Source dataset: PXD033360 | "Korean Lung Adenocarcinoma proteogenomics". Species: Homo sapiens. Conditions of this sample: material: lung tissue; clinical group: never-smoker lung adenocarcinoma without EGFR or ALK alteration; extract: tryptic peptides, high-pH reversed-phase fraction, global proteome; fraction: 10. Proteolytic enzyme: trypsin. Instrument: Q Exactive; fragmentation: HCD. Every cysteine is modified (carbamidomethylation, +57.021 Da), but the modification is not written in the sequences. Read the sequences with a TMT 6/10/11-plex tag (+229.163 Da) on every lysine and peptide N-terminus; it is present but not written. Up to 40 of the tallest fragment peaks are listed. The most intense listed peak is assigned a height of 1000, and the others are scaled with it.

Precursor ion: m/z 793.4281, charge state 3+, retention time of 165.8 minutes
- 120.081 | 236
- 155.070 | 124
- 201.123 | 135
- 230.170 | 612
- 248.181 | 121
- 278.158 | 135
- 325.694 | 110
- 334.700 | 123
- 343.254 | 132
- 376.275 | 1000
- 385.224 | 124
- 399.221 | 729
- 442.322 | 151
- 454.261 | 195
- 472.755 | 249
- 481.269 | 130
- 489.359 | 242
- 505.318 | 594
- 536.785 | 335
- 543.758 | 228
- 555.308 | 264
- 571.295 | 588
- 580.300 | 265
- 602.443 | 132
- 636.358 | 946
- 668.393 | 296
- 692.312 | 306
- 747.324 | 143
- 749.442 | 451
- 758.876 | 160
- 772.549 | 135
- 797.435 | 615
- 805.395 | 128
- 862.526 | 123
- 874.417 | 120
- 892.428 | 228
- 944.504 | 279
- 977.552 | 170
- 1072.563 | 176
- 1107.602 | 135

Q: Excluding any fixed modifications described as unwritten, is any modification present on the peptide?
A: No modifications to list.

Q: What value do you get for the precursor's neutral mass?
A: Subtract 1.00728 from the m/z and multiply the result by 3: 2377.262 Da.

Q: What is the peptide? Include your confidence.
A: SHTLEFQSLEDLIMEK
P(correct): 0.99

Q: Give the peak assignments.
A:
376.275	y1+
505.318	y2+
636.358	y3+
749.442	y4+
862.526	y5+
977.552	y6+
454.261	b2+
555.308	b3+
278.158	b3++
668.393	b4+
334.700	b4++
797.435	b5+
399.221	b5++
944.504	b6+
472.755	b6++
1072.563	b7+
536.785	b7++
580.300	b8++
758.876	b11++
325.694	b4-H2O++
571.295	b8-H2O++
201.123	int SL
120.081	imm(F)
230.170	whole tag

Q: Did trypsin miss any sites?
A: No site was missed.

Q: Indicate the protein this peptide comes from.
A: Protein LRATD2 (LRATD2, Q96KN1), residues 239 to 254.

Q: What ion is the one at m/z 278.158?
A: Ion b3++ is the peak at m/z 278.158: the first 3 residues (SHT), charge 2+.

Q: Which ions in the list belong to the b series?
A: b2, b3, b4, b5, b6, b7, b8 and b11.